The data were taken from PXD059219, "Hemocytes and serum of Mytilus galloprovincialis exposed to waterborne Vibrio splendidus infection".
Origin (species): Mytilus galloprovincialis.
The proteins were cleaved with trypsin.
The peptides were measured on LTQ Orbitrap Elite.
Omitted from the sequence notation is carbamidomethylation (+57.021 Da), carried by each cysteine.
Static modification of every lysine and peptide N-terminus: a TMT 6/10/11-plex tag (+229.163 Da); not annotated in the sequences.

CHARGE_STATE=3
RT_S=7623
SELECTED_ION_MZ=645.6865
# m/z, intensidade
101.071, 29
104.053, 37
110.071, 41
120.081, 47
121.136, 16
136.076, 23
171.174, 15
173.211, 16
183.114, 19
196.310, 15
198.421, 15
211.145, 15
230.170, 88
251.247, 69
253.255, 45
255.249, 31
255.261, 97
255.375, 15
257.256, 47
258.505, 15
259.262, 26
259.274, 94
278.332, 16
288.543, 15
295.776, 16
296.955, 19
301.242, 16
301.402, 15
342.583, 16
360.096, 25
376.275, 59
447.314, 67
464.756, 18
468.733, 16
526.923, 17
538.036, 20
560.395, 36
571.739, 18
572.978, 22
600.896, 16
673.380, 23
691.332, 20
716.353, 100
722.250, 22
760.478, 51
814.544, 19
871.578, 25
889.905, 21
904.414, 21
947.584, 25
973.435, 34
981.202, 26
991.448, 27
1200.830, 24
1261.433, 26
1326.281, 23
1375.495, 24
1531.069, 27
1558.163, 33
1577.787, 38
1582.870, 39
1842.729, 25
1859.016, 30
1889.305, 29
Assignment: SGGGGGGGMGSLAEALAK
Probability correct: 90%
Mods: only the fixed ones; Precursor mass error: +4.1 ppm; From protein: Enabled (MGAL_10B029525, A0A8B6FUH7); Protein's organism: Mytilus galloprovincialis; Neutral mass: 1934.038 Da; Residues whose order the peaks leave open: S1-G8, M9-G10, L12-A13, E14-A15
Annotation: 104.05 -> Imm-M; 230.17 -> intact tag; 376.28 -> y1+; 447.31 -> y2+; 560.40 -> y3+; 716.35 -> b8+; 760.48 -> y5+; 904.41 -> b10+; 973.44 -> b11-H2O+; 991.45 -> b11+